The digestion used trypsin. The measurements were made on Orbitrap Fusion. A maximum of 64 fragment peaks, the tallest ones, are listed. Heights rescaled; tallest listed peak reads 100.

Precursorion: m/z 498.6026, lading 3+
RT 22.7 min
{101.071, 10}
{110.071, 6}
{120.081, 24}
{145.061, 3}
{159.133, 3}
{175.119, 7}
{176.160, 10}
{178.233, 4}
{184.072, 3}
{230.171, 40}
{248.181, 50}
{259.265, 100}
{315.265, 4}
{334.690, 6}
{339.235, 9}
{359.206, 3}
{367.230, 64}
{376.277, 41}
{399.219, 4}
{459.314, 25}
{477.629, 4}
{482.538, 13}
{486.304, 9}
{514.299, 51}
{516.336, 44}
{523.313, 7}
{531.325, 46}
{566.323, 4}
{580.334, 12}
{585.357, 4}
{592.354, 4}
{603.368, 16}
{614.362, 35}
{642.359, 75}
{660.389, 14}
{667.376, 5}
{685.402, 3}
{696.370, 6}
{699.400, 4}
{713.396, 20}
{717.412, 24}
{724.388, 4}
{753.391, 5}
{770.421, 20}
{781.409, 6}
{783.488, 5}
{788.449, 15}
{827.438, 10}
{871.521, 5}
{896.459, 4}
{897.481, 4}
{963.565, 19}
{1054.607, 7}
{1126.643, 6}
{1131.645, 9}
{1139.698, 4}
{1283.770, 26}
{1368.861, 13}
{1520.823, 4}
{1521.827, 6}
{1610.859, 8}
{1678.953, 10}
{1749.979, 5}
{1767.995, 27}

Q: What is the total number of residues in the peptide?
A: The peptide has 10 residues.

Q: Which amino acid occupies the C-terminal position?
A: That is lysine (K).

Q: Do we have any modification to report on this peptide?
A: Yes, the peptide is modified: a TMT 6/10/11-plex tag on the N-terminus, oxidation on M9 and a TMT 6/10/11-plex tag on K10.

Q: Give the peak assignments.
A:
- 376.277: y1 +K(tmt)
- 523.313: y2 +M(ox)
- 580.334: y3 +G
- 724.388: y5 +GS
- 781.409: y6 +G
- 367.230: b1 +(tmt)-H
- 514.299: b2 +F
- 642.359: b3 +Q
- 713.396: b4 +A
- 770.421: b5 +G
- 827.438: b6 +G
- 459.314: y2-CH4SO
- 516.336: y3-CH4SO
- 603.368: y4-CH4SO
- 660.389: y5-CH4SO
- 717.412: y6-CH4SO
- 788.449: y7-CH4SO
- 696.370: b4-NH3
- 753.391: b5-NH3
- 896.459: b7-H2O
- 339.235: a1
- 486.304: a2
- 614.362: a3
- 685.402: a4
- 101.071: Q immonium
- 110.071: H immonium
- 120.081: F immonium
- 230.171: intact tag

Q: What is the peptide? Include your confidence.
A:
* (tmt)-HFQAGGSGM(ox)K(tmt) (very strong)

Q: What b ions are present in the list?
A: b1, b2, b3, b4, b5 and b6.

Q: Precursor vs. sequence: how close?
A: Calc. m/z 498.6027, error -0.2 ppm.

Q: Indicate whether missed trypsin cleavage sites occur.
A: No.

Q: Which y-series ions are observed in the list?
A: y1, y2, y3, y5 and y6.